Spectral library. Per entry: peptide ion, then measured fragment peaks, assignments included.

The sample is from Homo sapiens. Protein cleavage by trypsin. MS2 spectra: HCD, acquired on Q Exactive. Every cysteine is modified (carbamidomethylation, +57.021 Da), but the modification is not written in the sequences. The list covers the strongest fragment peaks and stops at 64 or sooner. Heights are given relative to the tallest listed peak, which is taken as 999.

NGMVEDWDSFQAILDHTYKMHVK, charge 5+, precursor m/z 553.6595
    110.07,509 (imm(H))
    120.08,999 (imm(F))
    129.10,250 (y1-H2O)
    130.06,349
    130.08,78 (y1-NH3)
    132.08,113
    136.08,402 (imm(Y))
    147.11,146 (y1)
    157.13,113
    159.09,797 (imm(W))
    165.10,52
    172.07,181 (b2)
    175.12,116
    187.09,55
    199.18,214 (internal-IL-CO)
    201.12,68 (internal-VE-CO)
    207.11,208
    225.85,95
    227.17,99 (internal-IL)
    229.12,69 (internal-VE)
    235.11,74
    239.11,63 (internal-HT)
    246.18,67 (y2)
    253.09,75 (internal-DH)
    274.12,60 (internal-DW-CO)
    276.13,59 (internal-FQ)
    287.10,53
    302.11,85 (internal-DW)
    303.11,403 (b3)
    332.12,61
    402.18,155 (b4)
    522.61,83
    522.94,99
    523.28,152
    528.61,69 (y13³⁺)
    531.22,74 (b5)
    549.54,57
    549.79,55
    555.28,380
    555.80,107
    556.32,67
    577.64,65 (y14³⁺)
    577.97,113 (y14³⁺+i)
    606.65,161 (y15³⁺)
    620.34,56
    627.81,53
    636.33,241 (y10²⁺)
    638.99,68
    640.32,64
    644.99,324 (y16³⁺)
    646.24,107 (b6)
    661.32,53
    692.87,126 (y11²⁺)
    701.35,64
    706.44,82
    728.39,256 (y12²⁺)
    729.38,81
    755.34,102
    783.91,61 (y13-NH3²⁺)
    784.41,65 (y13-NH3²⁺+i)
    792.42,144 (y13²⁺)
    805.46,90
    883.39,152
    906.49,62 (y7)
Confidence: confident, 99%

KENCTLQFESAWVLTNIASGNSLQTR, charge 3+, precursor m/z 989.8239
    120.08,163 (imm(F))
    129.10,183
    130.06,136
    132.08,51
    158.09,42 (y1-NH3)
    159.09,740 (imm(W))
    175.12,168 (y1)
    200.14,49
    215.14,44 (internal-TL)
    216.10,83 (internal-TN)
    225.83,51
    258.16,55 (y2-H2O)
    276.17,186 (y2)
    286.15,43 (internal-WV)
    329.18,78 (internal-LTN)
    346.14,66 (internal-SGNS)
    404.22,160 (y3)
    517.31,87 (y4)
    604.34,102 (y5)
    610.27,47 (b10-H2O²⁺)
    645.80,44 (b11-H2O²⁺)
    646.29,61 (b11-H2O²⁺+i)
    718.38,118 (y6)
    746.34,100 (b6)
    747.83,119 (b12²⁺)
    775.40,375 (y7)
    797.37,159 (b13²⁺)
    845.41,70 (y8-NH3)
    853.91,72 (b14²⁺)
    862.43,569 (y8)
    874.41,148 (b7)
    895.43,48 (b15-H2O²⁺)
    904.44,89 (b15²⁺)
    915.46,58 (y9-H2O)
    916.45,92 (y9-NH3)
    933.47,999 (y9)
    952.45,58 (b16-H2O²⁺)
    952.95,77 (b16-NH3²⁺)
    961.46,74 (b16²⁺)
    978.79,43
    983.82,110 (precursor-H2O³⁺)
    984.15,280 (precursor-NH3³⁺)
    991.50,75
    1018.00,312 (b17²⁺)
    1021.47,56 (b8)
    1045.01,49
    1046.55,208 (y10)
    1053.52,120 (b18²⁺)
    1097.05,70
    1097.53,93
    1143.57,63 (y11-NH3)
    1150.52,55 (b9)
    1160.60,249 (y11)
    1237.55,53 (b10)
    1244.62,59 (y12-NH3)
    1261.65,225 (y12)
    1263.63,58
    1308.58,219 (b11)
    1347.62,56
    1357.71,49 (y13-NH3)
    1374.74,161 (y13)
    1473.80,43 (y14)
    1494.66,70 (b12)
    1593.73,74 (b13)
Confidence: confident, 99%